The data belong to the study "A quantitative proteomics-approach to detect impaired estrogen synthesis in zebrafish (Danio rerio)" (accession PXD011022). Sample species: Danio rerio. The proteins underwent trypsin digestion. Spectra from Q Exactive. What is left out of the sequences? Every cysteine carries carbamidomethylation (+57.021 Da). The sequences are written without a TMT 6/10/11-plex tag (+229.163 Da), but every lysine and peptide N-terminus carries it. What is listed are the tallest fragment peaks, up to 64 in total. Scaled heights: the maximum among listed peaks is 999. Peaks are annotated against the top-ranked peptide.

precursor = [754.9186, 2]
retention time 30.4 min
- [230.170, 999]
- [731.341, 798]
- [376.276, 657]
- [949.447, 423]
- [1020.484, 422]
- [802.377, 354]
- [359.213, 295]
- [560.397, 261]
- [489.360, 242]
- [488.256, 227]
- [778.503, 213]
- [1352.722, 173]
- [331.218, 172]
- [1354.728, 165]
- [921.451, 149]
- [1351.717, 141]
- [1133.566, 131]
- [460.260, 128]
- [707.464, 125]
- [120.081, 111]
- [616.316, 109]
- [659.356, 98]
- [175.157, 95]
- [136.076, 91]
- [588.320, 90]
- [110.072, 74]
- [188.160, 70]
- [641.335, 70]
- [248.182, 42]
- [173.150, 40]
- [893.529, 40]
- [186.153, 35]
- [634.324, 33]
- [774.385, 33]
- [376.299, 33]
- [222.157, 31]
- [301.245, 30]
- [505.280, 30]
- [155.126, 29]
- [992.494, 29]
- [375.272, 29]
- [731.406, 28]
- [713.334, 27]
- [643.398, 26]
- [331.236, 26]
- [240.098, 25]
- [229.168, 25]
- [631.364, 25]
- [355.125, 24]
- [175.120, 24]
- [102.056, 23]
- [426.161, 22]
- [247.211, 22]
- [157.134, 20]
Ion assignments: 230.170 [whole tag], 731.341 [b4], 376.276 [y1], 949.447 [b6], 1020.484 [b7], 802.377 [b5], 359.213 [b1], 560.397 [y3], 489.360 [y2], 488.256 [b2], 778.503 [y5], 331.218 [a1], 921.451 [a6], 1133.566 [b8], 460.260 [a2], 707.464 [y4], 120.081 [F immonium], 616.316 [b3], 588.320 [a3], 893.529 [y6], 774.385 [a5], 992.494 [a7], 713.334 [b4-H2O], 102.056 [E immonium]
Candidates, best first: {"EEQDAFAIK": "confident, 99%"}
Bonds covered: 8 of 8; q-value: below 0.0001; From protein: Acetyl-CoA acetyltransferase, mitochondrial (acat1, Q6AZA0); Species: Danio rerio; Observed mass: 1507.823 Da